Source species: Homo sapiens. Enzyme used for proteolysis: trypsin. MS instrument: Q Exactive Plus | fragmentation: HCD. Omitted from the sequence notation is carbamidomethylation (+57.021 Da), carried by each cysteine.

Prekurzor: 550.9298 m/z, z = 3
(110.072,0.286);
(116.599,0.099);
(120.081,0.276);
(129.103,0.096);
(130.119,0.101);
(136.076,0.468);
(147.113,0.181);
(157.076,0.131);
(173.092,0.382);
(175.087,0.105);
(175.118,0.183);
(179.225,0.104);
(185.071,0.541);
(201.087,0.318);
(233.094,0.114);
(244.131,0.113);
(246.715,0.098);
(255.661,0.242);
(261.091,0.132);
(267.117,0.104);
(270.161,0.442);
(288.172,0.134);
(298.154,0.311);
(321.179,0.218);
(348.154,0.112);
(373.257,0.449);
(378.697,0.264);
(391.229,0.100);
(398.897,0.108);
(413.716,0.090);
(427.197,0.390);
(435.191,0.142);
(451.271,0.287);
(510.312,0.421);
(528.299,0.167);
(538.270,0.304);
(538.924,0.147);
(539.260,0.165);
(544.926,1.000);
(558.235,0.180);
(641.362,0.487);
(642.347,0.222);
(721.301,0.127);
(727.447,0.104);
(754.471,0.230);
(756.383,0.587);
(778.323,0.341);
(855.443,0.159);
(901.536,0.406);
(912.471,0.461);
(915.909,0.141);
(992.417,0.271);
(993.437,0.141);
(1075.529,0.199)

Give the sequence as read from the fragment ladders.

The precursor has m/z 550.9298 and charge 3+, which gives a neutral mass of 1649.768 Da.

y series, read from the C-terminus, starting from water plus a proton (19.018):
y1 175.118: +156.100 = R
y3 373.257: +198.139 = a gap consistent with V + V
y4 510.312: +137.055 = H
y5 641.362: +131.050 = M
y6 756.383: +115.021 = D
y7 855.443: +99.060 = V
y8 912.471: +57.028 = G
y9 1075.529: +163.058 = Y
From the end of the y ladder to the whole peptide (MH+): 575.25 = an open gap

From these steps alone: <575.25>YGVDMH<198.139>R.

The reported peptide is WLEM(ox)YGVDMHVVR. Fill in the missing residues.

WLEM(ox) weighs 575.241, for the gap of 575.25.
VV weighs 198.137, for the gap of 198.139.
Calculated mass 1649.769 Da; observed 1649.768 Da.

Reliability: high, 98%
Fragment annotation: 110.072 H immonium, 136.076 Y immonium, 175.118 y1, 255.661 y4²⁺, 321.179 y5²⁺, 373.257 y3, 378.697 y6²⁺, 510.312 y4, 538.270 y9²⁺, 544.926 parent-H2O³⁺, 558.235 b4-H2O, 641.362 y5, 721.301 b5-H2O, 756.383 y6, 778.323 b6-H2O, 855.443 y7, 912.471 y8, 992.417 b8-H2O, 1075.529 y9